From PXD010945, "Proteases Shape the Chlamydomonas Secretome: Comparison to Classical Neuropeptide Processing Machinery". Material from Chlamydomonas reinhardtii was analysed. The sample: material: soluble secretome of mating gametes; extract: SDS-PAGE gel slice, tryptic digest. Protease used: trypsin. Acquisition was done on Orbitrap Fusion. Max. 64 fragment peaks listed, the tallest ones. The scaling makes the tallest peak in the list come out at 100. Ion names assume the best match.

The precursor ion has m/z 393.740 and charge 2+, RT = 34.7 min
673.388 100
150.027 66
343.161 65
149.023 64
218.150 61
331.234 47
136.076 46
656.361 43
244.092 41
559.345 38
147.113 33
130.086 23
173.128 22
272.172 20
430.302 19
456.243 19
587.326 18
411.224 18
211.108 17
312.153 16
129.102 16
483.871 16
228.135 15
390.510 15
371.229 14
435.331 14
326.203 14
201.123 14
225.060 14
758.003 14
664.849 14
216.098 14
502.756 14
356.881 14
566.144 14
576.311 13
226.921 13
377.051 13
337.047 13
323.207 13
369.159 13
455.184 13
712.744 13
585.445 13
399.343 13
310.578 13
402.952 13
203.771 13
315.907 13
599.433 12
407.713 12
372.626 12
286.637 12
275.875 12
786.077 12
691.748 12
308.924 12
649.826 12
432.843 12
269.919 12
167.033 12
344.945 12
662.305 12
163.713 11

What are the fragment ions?
673.388 = y6; 343.161 = internal NEV; 218.150 = y2; 331.234 = y3; 656.361 = y6-NH3; 559.345 = y5; 147.113 = y1; 130.086 = y1-NH3; 430.302 = y4; 456.243 = b4; 211.108 = b2-NH3; 129.102 = y1-H2O; 228.135 = b2; 201.123 = y2-NH3

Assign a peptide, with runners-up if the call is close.
INEVLAK
Chance of being right: 99%